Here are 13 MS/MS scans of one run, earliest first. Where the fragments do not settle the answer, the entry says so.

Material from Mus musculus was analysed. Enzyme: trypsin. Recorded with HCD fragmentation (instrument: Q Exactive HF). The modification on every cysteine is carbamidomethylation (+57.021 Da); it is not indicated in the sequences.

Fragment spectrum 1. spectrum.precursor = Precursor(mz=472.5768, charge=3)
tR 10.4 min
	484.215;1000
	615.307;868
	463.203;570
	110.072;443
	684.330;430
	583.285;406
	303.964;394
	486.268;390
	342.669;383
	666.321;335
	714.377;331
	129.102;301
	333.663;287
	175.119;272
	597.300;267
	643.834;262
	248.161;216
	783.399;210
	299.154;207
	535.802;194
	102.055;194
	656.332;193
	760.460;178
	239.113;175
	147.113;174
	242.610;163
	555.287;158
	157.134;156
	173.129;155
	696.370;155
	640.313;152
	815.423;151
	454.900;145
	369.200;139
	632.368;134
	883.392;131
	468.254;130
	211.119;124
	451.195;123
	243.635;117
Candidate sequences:
#1 ESERVTVETHTK (prob. 0.99)
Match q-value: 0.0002
Neutral mass: 1414.709 Da
Peaks accounted for:
mz,ion
147.113,y1 +K
248.161,y2 +T
486.268,y4 +TH
243.635,y4++
615.307,y5 +E
714.377,y6 +V
815.423,y7 +T
535.802,y9++ +RV
643.834,y11++ +SE
129.102,y1-H2O
468.254,y4-H2O
597.300,y5-H2O
299.154,y5-H2O++
696.370,y6-H2O
484.215,b4-H2O
242.610,b4-H2O++
583.285,b5-H2O
684.330,b6-H2O
342.669,b6-H2O++
783.399,b7-H2O
102.055,a1
211.119,internal-TH-CO
239.113,internal-TH
110.072,Imm-H

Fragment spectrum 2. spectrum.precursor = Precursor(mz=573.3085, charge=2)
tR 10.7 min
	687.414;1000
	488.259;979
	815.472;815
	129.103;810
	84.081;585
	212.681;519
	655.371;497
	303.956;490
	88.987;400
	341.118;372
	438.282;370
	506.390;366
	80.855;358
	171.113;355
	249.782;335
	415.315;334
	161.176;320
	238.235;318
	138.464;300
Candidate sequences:
#1 VACQGEVVRK (prob. 0.90)
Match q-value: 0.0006
Neutral mass: 1144.602 Da
Peaks accounted for:
mz,ion
687.414,y6
815.472,y7 +Q
488.259,y8++ +C
171.113,b2 +VA
129.103,y1-H2O
84.081,Imm-K-NH3

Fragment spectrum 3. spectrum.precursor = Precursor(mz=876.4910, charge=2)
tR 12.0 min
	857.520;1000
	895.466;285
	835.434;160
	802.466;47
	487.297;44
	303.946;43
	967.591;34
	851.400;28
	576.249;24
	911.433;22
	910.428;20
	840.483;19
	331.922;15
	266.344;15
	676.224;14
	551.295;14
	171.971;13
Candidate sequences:
#1 RLEDGIPNQALREIK (prob. 0.40)
Neutral mass: 1750.967 Da
Peaks accounted for:
mz,ion
857.520,y7
895.466,b8
840.483,y7-NH3

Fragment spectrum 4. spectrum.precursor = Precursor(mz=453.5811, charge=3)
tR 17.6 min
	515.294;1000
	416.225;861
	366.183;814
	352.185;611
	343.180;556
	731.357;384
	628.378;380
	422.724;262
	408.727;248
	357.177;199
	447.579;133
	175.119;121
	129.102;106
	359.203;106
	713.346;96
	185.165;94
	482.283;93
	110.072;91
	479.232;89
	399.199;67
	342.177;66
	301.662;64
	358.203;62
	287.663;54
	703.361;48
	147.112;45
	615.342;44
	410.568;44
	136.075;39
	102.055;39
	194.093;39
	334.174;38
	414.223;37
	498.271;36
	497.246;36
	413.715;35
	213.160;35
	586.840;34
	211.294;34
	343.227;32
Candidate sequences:
#1 EGPRGPHLVGPSR (prob. 0.99)
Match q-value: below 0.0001
Neutral mass: 1357.721 Da
Peaks accounted for:
mz,ion
175.119,y1 +R
359.203,y3 +PS
416.225,y4 +G
515.294,y5 +V
628.378,y6 +L
586.840,y11++
615.342,y12++ +G
410.568,y12+++
497.246,b5
731.357,b7 +PH
366.183,b7++
422.724,b8++ +L
342.177,y3-NH3
399.199,y4-NH3
498.271,y5-NH3
479.232,b5-H2O
713.346,b7-H2O
357.177,b7-H2O++
413.715,b8-H2O++
102.055,a1
703.361,a7
447.579,p-H2O+++
185.165,internal-LV-CO
213.160,internal-LV
110.072,Imm-H

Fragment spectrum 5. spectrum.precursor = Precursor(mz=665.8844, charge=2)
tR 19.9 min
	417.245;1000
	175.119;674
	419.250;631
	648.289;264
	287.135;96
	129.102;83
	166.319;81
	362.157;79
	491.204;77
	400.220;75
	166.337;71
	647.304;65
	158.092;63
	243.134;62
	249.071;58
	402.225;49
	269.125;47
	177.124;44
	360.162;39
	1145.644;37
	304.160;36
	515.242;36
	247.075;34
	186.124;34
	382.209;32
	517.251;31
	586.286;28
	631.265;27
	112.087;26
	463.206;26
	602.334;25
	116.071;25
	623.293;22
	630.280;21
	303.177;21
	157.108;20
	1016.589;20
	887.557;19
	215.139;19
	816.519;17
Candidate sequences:
#1 GKEEALVLDTKK (prob. 0.90)
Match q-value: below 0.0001
Neutral mass: 1329.754 Da
Peaks accounted for:
mz,ion
816.519,y7
887.557,y8 +A
1016.589,y9 +E
1145.644,y10 +E
186.124,b2 +GK
515.242,b5 +EEA
129.102,y1-H2O

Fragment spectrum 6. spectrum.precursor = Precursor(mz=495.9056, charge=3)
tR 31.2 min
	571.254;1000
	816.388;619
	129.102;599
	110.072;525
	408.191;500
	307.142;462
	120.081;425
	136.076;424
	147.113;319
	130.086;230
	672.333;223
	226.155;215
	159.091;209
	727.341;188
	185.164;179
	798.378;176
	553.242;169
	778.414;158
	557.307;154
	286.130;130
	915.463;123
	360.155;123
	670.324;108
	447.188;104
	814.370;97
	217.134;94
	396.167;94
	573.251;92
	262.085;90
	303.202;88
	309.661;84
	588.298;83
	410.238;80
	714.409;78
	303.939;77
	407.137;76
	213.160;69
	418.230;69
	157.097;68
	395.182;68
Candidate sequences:
#1 KPSPFDSGVYTCK (prob. 0.99)
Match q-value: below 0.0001
Neutral mass: 1484.695 Da
Peaks accounted for:
mz,ion
147.113,y1 +K
307.142,y2 +C
408.191,y3 +T
571.254,y4 +Y
286.130,y4++
670.324,y5 +V
727.341,y6 +G
814.370,y7 +S
226.155,b2 +KP
157.097,b3++ +S
410.238,b4 +P
557.307,b5 +F
672.333,b6 +D
816.388,b8 +SG
915.463,b9 +V
129.102,y1-H2O
130.086,y1-NH3
553.242,y4-H2O
798.378,b8-H2O
262.085,internal-TC
360.155,internal-PFD
447.188,internal-SPFD
120.081,Imm-F
136.076,Imm-Y

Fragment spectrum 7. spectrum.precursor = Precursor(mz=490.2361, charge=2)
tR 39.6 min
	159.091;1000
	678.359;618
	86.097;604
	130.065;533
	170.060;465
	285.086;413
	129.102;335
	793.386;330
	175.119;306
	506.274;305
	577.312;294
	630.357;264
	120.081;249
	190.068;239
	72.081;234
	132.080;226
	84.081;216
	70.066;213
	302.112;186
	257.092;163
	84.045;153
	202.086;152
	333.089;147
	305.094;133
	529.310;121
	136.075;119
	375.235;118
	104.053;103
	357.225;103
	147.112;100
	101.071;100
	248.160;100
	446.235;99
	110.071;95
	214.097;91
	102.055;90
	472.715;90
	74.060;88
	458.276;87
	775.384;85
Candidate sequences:
#1 WDTAMTVR (prob. 0.99)
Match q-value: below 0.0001
Neutral mass: 978.458 Da
Peaks accounted for:
mz,ion
175.119,y1 +R
375.235,y3 +TV
506.274,y4 +M
577.312,y5 +A
678.359,y6 +T
793.386,y7 +D
302.112,b2 +WD
357.225,y3-H2O
72.081,Imm-V
74.060,Imm-T
104.053,Imm-M
159.091,Imm-W

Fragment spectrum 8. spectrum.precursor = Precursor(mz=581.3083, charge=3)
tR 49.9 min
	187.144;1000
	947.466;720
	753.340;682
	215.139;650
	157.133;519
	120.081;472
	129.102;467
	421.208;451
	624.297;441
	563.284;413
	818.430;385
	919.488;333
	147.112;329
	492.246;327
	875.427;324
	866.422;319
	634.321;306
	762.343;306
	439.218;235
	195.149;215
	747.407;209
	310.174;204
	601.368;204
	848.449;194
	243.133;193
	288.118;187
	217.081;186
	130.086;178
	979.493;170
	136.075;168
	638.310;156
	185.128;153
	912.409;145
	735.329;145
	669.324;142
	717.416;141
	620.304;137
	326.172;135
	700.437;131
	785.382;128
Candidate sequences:
#1 KFSSSTFEQVNQLVK (prob. 0.90)
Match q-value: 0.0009
Neutral mass: 1740.903 Da
Peaks accounted for:
mz,ion
147.112,y1 +K
601.368,y5
700.437,y6 +V
638.310,b6
785.382,b7 +F
129.102,y1-H2O
130.086,y1-NH3
620.304,b6-H2O
120.081,Imm-F
Apparently also in the isolation window: SKCDITGLIEGQEYK (3+), giving y2 310.174, y3 439.218, y5 624.297, y6 753.340, b7 762.343, y7 866.422, b8 875.427

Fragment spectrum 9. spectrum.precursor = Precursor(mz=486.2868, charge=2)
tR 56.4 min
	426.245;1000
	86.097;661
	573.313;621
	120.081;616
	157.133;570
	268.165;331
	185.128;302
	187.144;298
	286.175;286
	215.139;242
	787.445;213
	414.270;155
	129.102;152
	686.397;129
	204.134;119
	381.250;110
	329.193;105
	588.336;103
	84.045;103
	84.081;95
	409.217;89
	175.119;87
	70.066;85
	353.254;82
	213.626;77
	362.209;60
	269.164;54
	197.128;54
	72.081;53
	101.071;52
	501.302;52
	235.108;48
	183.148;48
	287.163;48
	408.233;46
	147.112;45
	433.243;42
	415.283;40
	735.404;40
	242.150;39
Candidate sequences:
#1 AITLFPPGR (prob. 0.99)
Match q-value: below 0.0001
Neutral mass: 970.559 Da
Peaks accounted for:
mz,ion
175.119,y1 +R
329.193,y3 +PG
426.245,y4 +P
213.626,y4++
573.313,y5 +F
287.163,y5++
686.397,y6 +L
787.445,y7 +T
185.128,b2 +AI
286.175,b3 +T
408.233,y4-H2O
409.217,y4-NH3
268.165,b3-H2O
381.250,b4-H2O
157.133,a2
187.144,internal-IT-CO
197.128,internal-IT-H2O
215.139,internal-IT
362.209,internal-TLF
70.066,Imm-P
86.097,Imm-L/I
120.081,Imm-F
Apparently also in the isolation window: SKDFQLFSSPLGK (3+), giving y1 147.112, y2 204.134, y4 414.270, y5 501.302, y6 588.336, y7 735.404

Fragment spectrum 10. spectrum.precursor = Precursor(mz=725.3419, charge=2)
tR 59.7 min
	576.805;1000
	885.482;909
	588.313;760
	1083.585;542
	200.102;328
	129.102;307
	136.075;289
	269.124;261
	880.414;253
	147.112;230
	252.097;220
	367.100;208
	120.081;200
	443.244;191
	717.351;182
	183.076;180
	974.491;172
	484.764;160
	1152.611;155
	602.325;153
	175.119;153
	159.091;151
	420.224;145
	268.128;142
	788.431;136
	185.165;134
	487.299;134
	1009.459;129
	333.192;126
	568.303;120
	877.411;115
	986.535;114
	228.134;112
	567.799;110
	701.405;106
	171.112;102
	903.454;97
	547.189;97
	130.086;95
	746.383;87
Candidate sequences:
#1 GPTWQLMTDSSAR (prob. 0.90)
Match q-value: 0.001
Neutral mass: 1448.669 Da
Peaks accounted for:
mz,ion
175.119,y1 +R
333.192,y3 +SA
420.224,y4 +S
880.414,y8
228.134,a3
159.091,Imm-W

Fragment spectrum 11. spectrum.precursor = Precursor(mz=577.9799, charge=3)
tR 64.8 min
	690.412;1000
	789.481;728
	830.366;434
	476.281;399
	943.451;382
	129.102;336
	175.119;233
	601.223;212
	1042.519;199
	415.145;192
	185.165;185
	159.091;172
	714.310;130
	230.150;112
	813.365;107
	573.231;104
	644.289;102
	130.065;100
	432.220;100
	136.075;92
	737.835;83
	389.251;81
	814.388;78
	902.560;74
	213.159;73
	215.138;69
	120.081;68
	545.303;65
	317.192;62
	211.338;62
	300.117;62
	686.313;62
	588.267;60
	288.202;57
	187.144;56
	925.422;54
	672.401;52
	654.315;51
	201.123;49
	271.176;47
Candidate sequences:
#1 TKPDSDWIVITSTLR (prob. 0.98)
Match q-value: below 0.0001
Neutral mass: 1730.918 Da
Peaks accounted for:
mz,ion
175.119,y1 +R
288.202,y2 +L
389.251,y3 +T
476.281,y4 +S
690.412,y6 +IT
789.481,y7 +V
902.560,y8 +I
230.150,b2 +TK
644.289,b6
830.366,b7 +W
943.451,b8 +I
1042.519,b9 +V
271.176,y2-NH3
672.401,y6-H2O
185.165,internal-IV-CO
187.144,internal-IT-CO
213.159,internal-IV
215.138,internal-IT
300.117,internal-PDS
415.145,internal-PDSD
601.223,internal-PDSDW
714.310,internal-PDSDWI
159.091,Imm-W

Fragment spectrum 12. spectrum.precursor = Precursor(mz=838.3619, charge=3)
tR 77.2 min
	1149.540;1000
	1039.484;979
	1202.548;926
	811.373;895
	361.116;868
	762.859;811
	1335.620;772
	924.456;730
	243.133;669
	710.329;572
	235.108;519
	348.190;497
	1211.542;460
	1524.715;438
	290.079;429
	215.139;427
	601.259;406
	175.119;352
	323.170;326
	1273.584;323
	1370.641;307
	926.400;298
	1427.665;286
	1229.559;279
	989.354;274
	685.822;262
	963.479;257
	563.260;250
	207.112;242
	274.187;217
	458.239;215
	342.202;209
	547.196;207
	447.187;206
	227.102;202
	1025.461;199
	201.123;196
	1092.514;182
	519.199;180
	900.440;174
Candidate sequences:
#1 CEAWTDPEPGPAYDLTFCEVR (prob. 0.99)
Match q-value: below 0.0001
Neutral mass: 2512.064 Da
Peaks accounted for:
mz,ion
175.119,y1 +R
274.187,y2 +V
563.260,y4 +CE
710.329,y5 +F
811.373,y6 +T
924.456,y7 +L
1039.484,y8 +D
1202.548,y9 +Y
1273.584,y10 +A
1370.641,y11 +P
685.822,y11++
1427.665,y12 +G
1524.715,y13 +P
762.859,y13++
290.079,b2 +CE
361.116,b3 +A
547.196,b4 +W
519.199,a4
207.112,internal-AY-CO
215.139,internal-LT
227.102,internal-PE
235.108,internal-AY
323.170,internal-PGPA
447.187,internal-PAYD
601.259,internal-PGPAYD

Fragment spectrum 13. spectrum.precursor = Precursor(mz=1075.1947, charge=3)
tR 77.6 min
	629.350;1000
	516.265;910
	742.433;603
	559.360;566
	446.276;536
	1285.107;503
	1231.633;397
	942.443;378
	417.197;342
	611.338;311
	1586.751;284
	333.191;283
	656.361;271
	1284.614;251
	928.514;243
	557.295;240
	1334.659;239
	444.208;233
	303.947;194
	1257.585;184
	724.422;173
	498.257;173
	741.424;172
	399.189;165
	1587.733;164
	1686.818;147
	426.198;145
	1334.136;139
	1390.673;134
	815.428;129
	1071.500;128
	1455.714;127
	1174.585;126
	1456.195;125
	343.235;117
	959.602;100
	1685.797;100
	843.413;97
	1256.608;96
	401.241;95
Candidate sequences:
#1 DAKELVGYYIEASVVGSGKWEPCNNNPVK (prob. 0.90)
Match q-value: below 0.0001
Neutral mass: 3222.562 Da
Peaks accounted for:
mz,ion
343.235,y3 +PVK
942.443,y8
1071.500,y9 +E
1257.585,y10 +W
1586.751,y14
1685.797,y15 +V
843.413,y15++
1174.585,y21++
1284.614,y23++ +GY
1334.136,y24++ +V
1390.673,y25++ +L
444.208,b4
557.295,b5 +L
656.361,b6 +V
426.198,b4-H2O
1334.659,b12-H2O
1285.107,y23++ isotope